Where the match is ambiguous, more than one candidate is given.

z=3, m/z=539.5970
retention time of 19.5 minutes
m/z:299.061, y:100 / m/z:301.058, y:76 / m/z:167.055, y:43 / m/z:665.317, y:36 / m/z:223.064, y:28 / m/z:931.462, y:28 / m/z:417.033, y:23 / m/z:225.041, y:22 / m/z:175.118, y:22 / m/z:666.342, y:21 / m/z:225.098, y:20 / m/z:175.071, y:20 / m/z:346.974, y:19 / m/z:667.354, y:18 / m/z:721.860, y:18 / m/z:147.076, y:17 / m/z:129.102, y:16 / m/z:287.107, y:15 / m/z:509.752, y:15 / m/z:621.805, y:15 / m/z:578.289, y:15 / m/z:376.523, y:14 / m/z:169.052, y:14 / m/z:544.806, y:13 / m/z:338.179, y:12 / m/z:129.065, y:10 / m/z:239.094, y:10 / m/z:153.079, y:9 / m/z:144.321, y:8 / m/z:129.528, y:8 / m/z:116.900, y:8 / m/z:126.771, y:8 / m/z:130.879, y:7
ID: SSLSSHSHQSQIYR
Estimated confidence: 99%
Lower-ranked matches: none close
Modified residues: none; Explained intensity: 28%; Cleavages seen: 8 of 13; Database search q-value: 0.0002; Measured neutral mass: 1615.769 Da; Order not shown by the fragments: H8-I12
Peak assignments: 665.317 -> y11²⁺, 931.462 -> y7, 175.118 -> y1, 175.071 -> b2, 721.860 -> y12²⁺, 147.076 -> a2, 509.752 -> y8²⁺, 621.805 -> y10²⁺, 578.289 -> y9²⁺, 338.179 -> y2

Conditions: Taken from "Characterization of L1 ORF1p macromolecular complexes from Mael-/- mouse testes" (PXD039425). Origin (species): Mus musculus. Anti-ORF1p antibody on Dynabeads M-270 Epoxy, testis extracts; beads dissolved in SDS/DTT, in-solution trypsin digestion, desalting; nanoLC (UltiMate 3000, PicoFrit C18, 3-36% acetonitrile) on Q Exactive; Proteome Discoverer SEQUEST, PSM counts. Recorded for this sample: strain: C57BL/6; material: testis extract; genotype: Mael knockout; time: 3 months of age; treatment: anti-ORF1p immunoprecipitation; rnase treatment: RNase A, T1 and I. The protease used was trypsin. Instrument: Q Exactive; fragmentation: HCD.